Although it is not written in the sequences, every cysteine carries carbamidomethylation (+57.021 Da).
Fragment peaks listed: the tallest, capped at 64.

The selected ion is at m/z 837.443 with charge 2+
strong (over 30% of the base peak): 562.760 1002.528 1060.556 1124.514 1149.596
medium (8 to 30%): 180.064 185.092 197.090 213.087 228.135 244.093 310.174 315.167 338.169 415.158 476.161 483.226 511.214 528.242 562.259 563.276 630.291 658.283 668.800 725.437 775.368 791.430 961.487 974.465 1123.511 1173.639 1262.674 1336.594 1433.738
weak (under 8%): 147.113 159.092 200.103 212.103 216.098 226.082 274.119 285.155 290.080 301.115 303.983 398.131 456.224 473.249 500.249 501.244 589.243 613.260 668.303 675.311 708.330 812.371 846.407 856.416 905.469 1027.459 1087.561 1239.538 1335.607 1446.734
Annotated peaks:
m/z 147.113: y1
m/z 961.487: y8
m/z 1060.556: y9
m/z 1173.639: y10
m/z 228.135: b2
m/z 315.167: b3
m/z 501.244: b4
m/z 473.249: a4
m/z 159.092: immonium W
First choice: LNSWIVSQEVELEK (good)
PTMs: none | Chemical formula: C75H120N18O25 | Explained intensity: 13% | Species: Bos taurus | Measured neutral mass: 1672.871 Da

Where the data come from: Material from Bos taurus was analysed. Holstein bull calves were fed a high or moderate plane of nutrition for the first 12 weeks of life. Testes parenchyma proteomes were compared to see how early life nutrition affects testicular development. Experimental condition: material: testes parenchyma. Proteins were digested with trypsin. Precursors were fragmented using HCD; instrument: Q Exactive.